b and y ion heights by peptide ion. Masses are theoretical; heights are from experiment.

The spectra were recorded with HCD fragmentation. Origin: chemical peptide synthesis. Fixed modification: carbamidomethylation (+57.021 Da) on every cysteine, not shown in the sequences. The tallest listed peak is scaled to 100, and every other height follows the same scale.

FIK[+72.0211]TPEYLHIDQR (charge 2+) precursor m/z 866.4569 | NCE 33
175.119 (14)[y1] 261.160 (7)[b2] 303.178 (60)[y2] 418.204 (8)[y3] 461.276 (24)[b3] 531.289 (4)[y4]
562.324 (6)[b4] 585.799 (10)[y9^2+] 636.323 (3)[y10^2+] 668.347 (13)[y5] 781.432 (11)[y6] 944.495 (10)[y7]
1073.537 (6)[y8] 1170.590 (100)[y9] 1271.638 (24)[y10] 1471.754 (13)[y11]

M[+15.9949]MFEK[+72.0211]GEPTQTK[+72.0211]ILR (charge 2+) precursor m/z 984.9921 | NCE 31
175.119 (60)[y1] 279.083 (66)[b2] 288.203 (9)[y2] 401.287 (4)[y3] 426.152 (22)[b3] 466.282 (3)[y7^2+]
471.191 (1)[b7^2+] 514.809 (2)[y8^2+] 555.194 (14)[b4] 601.403 (3)[y4] 634.270 (5)[b10^2+] 702.451 (8)[y5]
755.310 (12)[b5] 812.332 (3)[b6] 830.509 (4)[y6] 931.557 (3)[y7] 941.374 (14)[b7] 1028.610 (100)[y8]
1157.652 (20)[y9] 1214.674 (69)[y10] 1267.533 (9)[b10] 1414.790 (16)[y11] 1543.833 (9)[y12] 1690.901 (4)[y13]

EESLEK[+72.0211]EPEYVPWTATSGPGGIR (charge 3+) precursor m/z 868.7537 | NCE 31
175.119 (79)[y1] 259.092 (18)[b2] 288.203 (6)[y2] 345.224 (17)[y3] 346.124 (5)[b3] 408.222 (9)[y9^2+]
459.209 (8)[b4] 499.299 (20)[y5] 556.320 (35)[y6] 572.256 (7)[b9^2+] 588.251 (5)[b5] 600.312 (80)[y12^2+]
643.352 (61)[y7] 653.788 (10)[b10^2+] 703.322 (36)[b11^2+] 744.400 (73)[y8] 788.367 (7)[b6] 795.899 (21)[y15^2+]
815.437 (56)[y9] 916.485 (78)[y10] 917.410 (61)[b7] 1102.564 (14)[y11] 1143.505 (26)[b9] 1199.617 (100)[y12]
1298.685 (23)[y13] 1306.568 (32)[b10] 1405.637 (9)[b11]

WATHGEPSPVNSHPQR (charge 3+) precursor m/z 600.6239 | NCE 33
175.119 (21)[y1] 200.619 (3)[y3^2+] 258.124 (14)[b2] 269.148 (12)[y4^2+] 303.178 (4)[y2] 312.664 (6)[y5^2+]
341.651 (2)[b6^2+] 359.171 (4)[b3] 369.686 (6)[y6^2+] 390.177 (4)[b7^2+] 400.230 (100)[y3] 419.220 (4)[y7^2+]
433.693 (7)[b8^2+] 467.746 (44)[y8^2+] 482.220 (11)[b9^2+] 496.230 (10)[b4] 511.262 (6)[y9^2+] 537.289 (23)[y4]
553.252 (3)[b5] 559.789 (32)[y10^2+] 624.310 (33)[y11^2+] 624.321 (33)[y5] 652.821 (15)[y12^2+] 682.294 (29)[b6]
721.350 (23)[y13^2+] 738.364 (95)[y6] 749.347 (5)[b14^2+] 771.874 (4)[y14^2+] 837.433 (17)[y7] 866.379 (32)[b8]
934.485 (28)[y8] 1021.517 (6)[y9] 1062.500 (8)[b10] 1118.570 (19)[y10] 1176.543 (4)[b11] 1263.575 (5)[b12]
1304.634 (5)[y12]

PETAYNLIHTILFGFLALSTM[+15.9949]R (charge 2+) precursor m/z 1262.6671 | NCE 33
175.119 (100)[y1] 227.103 (35)[b2] 694.355 (86)[y6] 807.439 (50)[y7] 954.508 (45)[y8]

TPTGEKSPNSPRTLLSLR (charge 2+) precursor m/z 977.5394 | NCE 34
175.119 (100)[y1] 199.108 (28)[b2] 288.203 (8)[y2] 300.155 (8)[b3] 357.177 (6)[b4] 375.235 (58)[y3]
488.319 (66)[y4] 601.403 (31)[y5] 702.451 (25)[y6] 1340.765 (11)[y12] 1597.902 (9)[y14]